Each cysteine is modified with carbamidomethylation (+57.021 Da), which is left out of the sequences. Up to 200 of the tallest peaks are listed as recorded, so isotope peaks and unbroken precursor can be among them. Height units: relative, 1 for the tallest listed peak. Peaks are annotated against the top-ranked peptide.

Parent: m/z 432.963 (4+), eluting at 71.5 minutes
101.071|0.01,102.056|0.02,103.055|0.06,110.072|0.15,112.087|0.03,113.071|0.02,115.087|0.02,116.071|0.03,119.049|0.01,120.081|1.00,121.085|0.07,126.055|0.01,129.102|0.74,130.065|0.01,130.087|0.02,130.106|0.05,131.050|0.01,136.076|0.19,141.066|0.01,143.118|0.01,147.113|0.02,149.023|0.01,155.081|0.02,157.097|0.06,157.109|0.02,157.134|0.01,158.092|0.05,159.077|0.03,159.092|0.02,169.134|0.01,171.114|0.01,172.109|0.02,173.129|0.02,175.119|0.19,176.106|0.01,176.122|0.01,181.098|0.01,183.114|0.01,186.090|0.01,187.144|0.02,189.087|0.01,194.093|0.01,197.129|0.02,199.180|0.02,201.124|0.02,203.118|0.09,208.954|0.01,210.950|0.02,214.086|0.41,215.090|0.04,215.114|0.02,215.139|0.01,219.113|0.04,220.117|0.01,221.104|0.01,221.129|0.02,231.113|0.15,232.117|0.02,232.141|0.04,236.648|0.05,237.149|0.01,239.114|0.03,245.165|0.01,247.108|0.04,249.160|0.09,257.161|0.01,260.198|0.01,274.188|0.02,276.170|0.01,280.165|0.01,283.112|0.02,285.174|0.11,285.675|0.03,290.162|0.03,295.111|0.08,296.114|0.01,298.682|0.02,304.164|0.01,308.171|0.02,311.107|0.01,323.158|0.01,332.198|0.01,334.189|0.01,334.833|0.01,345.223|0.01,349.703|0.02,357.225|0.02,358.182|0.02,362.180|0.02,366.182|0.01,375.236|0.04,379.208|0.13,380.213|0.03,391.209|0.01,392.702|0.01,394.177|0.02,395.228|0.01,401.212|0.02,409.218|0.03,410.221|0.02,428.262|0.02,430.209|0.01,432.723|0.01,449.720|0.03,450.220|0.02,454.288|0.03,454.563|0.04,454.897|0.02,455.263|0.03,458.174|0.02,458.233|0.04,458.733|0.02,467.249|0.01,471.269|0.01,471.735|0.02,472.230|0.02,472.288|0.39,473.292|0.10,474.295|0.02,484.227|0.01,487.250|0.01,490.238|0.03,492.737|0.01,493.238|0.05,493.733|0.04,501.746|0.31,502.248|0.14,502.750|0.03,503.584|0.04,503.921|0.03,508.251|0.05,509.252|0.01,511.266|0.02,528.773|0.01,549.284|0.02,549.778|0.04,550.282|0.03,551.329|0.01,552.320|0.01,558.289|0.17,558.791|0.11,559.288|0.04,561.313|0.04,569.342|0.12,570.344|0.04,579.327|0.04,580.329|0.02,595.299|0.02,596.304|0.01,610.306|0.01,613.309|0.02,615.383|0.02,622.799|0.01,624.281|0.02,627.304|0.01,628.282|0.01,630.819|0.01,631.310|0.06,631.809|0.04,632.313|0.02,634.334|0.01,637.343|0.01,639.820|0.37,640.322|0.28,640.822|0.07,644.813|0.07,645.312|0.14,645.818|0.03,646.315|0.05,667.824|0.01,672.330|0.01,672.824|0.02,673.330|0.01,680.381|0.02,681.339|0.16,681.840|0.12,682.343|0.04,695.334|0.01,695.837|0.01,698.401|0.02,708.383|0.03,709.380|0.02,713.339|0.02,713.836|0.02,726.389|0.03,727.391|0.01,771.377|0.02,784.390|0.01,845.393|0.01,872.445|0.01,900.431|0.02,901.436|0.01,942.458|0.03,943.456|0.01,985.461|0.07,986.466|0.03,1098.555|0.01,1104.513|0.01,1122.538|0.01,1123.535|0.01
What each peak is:
| m/z | ion |
|---|---|
| 120.081 | imm F |
| 129.102 | a2 |
| 639.820 | y10++ |
| 501.746 | y8++ |
| 640.322 | y10++ isotope |
| 175.119 | y1 |
| 136.076 | imm Y |
| 558.289 | y9++ |
| 681.339 | y11-CH4SO++ |
| 110.072 | imm H |
| 502.248 | y8++ isotope |
| 645.312 | y5 |
| 379.208 | y3 |
| 681.840 | y11-CH4SO++ isotope |
| 558.791 | y9++ isotope |
| 295.111 | int FM(ox) |
| 985.461 | y8-NH3 |
| 640.822 | y10++ 2nd isotope |
| 121.085 | imm F isotope |
| 157.097 | b2 |
| 631.310 | y10-NH3++ |
| 493.238 | y8-NH3++ |
| 158.092 | y1-NH3 |
| 508.251 | y4 |
| 646.315 | y5 isotope |
| 130.106 | a2 isotope |
| 232.141 | y2 |
| 631.809 | y10-NH3++ isotope |
| 458.233 | y7++ |
| 549.778 | y9-NH3++ |
| 559.288 | y9++ 2nd isotope |
| 682.343 | y11-CH4SO++ 2nd isotope |
| 112.087 | imm R-NH3 |
| 550.282 | y9-NH3++ isotope |
| 986.466 | y8-NH3 isotope |
| 502.750 | y8++ 2nd isotope |
| 380.213 | y3 isotope |
| 490.238 | y4-H2O |
| 449.720 | y7-NH3++ |
| 549.284 | y9-H2O++ |
| 201.124 | int IS |
| 283.112 | int M(ox)Y-CO |
| 394.177 | int VFM(ox) |
| 173.129 | int IS-CO |
| 632.313 | y10-NH3++ 2nd isotope |
| 458.733 | y7++ isotope |
| 358.182 | int SNR |
| 458.174 | int FM(ox)Y |
| 401.212 | y6++ |
| 157.109 | y1-H2O |
| 215.114 | y2-NH3 |
| 713.339 | y11++ |
| 713.836 | y11++ isotope |
| 102.056 | imm E |
| 450.220 | y7-NH3++ isotope |
| 362.180 | y3-NH3 |
| 323.158 | y5++ |
| 509.252 | y4 isotope |
| 630.819 | y10-H2O++ |
| 304.164 | b3 |
| 471.269 | int ISNR |
| 628.282 | y5-NH3 |
| 784.390 | y6-NH3 |
| 627.304 | y5-H2O |
| 296.114 | int FM(ox) isotope |
| 492.737 | y8-H2O++ |
| 334.833 | y8+++ |
| 311.107 | int M(ox)Y |
| 276.170 | a3 |
| 176.122 | y1 isotope |
| 183.114 | int IS-H2O |
First choice: GVFM(ox)YISNRHEFGR [confident, 99%]
Formula: C77H113N23O21S
Theoretical neutral mass: 1727.8202 Da
Protein: Procollagen-lysine,2-oxoglutarate 5-dioxygenase 2 (PLOD2, O00469)
Residues: 501-514
Organism: Homo sapiens
Observed mass: 1727.823 Da
Stretches of unproven order: G1-V2

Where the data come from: Species sampled: Homo sapiens. Sample details: material: primary fibroblasts; treatment: interleukin 1-beta; extract: cytoplasmic fraction; method: Q Exactive, data-dependent, label-free. The peptide ions were fragmented by HCD.